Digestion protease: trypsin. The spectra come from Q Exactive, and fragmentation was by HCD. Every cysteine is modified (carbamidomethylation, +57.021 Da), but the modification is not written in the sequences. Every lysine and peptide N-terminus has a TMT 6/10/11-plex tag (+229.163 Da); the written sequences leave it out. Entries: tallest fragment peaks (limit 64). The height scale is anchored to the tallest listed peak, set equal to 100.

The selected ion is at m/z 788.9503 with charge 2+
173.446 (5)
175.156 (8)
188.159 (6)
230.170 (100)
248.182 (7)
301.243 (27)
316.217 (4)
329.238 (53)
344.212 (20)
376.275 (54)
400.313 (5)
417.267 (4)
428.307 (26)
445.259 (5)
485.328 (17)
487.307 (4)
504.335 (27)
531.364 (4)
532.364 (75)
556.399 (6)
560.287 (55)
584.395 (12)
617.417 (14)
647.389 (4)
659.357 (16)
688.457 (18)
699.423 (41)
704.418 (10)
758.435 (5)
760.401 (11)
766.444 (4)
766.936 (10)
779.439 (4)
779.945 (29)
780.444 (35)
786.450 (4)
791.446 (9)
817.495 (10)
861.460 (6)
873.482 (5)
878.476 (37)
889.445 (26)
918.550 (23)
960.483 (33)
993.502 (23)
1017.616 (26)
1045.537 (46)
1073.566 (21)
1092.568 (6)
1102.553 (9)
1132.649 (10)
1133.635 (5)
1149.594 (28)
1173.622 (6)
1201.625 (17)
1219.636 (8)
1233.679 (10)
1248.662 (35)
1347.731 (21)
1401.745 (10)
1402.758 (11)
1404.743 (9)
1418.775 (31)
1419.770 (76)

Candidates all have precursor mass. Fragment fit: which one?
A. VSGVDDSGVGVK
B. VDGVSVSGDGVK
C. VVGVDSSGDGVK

Answer: C

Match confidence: confident, 99%
Explained peaks:
tag ion 230.170
y3+ 532.364
y1+ 376.275
b1+ 329.238
b9+ 1045.537
b5+ 699.423
y7+ 878.476
precursor-H2O++ iso1 780.444
y11+ 1248.662
precursor-H2O++ 779.945
y10+ 1149.594
a1+ 301.243
b2+ 428.307
y8+ 993.502
b11+ 1201.625
b3+ 485.328
b4+ 584.395
y5+ 704.418
y6+ 791.446
b10+ 1102.553
a11+ 1173.622
a4+ 556.399
y9+ 1092.568
a2+ 400.313
b7+ 873.482
b6+ 786.450
y4+ 647.389